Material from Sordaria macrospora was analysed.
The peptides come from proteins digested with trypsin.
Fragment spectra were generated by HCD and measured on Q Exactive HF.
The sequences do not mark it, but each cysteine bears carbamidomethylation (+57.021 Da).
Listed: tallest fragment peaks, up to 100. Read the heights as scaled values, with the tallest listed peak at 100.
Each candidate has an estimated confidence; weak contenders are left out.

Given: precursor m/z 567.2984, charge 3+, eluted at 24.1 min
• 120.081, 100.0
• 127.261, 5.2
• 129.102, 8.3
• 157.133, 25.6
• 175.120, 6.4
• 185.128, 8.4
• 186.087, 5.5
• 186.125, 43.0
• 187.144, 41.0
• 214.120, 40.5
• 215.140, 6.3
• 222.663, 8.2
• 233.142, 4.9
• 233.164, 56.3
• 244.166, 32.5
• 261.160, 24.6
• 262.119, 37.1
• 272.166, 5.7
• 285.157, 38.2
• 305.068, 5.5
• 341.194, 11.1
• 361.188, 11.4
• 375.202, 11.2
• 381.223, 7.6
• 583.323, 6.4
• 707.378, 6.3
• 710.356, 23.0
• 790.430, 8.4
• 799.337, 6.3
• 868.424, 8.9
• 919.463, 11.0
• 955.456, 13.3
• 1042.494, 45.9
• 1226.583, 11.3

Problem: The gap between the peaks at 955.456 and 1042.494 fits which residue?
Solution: Peak-to-peak difference 87.038; matches serine (S), residue mass 87.032.

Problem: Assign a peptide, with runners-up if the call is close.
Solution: IFNVAISSSASNQHPK [0.99]

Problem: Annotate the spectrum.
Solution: 120.081 (Imm-F), 129.102 (y1-H2O), 157.133 (int(AI-CO)), 185.128 (int(AI)), 186.125 (int(NV-CO)), 214.120 (int(NV)), 233.164 (a2), 244.166 (y2), 261.160 (b2), 262.119 (int(FN)), 285.157 (int(NVA)), 361.188 (int(FNV)), 375.202 (b3), 381.223 (y3), 710.356 (y6), 868.424 (y8), 955.456 (y9), 1042.494 (y10)

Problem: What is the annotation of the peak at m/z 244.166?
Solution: You are looking at y2 at m/z 244.166, which corresponds to the last 2 residues (PK), charge 1+.

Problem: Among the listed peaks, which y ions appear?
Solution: y2, y3, y6, y8, y9 and y10.

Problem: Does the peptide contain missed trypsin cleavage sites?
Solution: Missed cleavages: none.

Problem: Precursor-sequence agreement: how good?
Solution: Theoretical m/z = 567.2969, thus error = +2.6 ppm.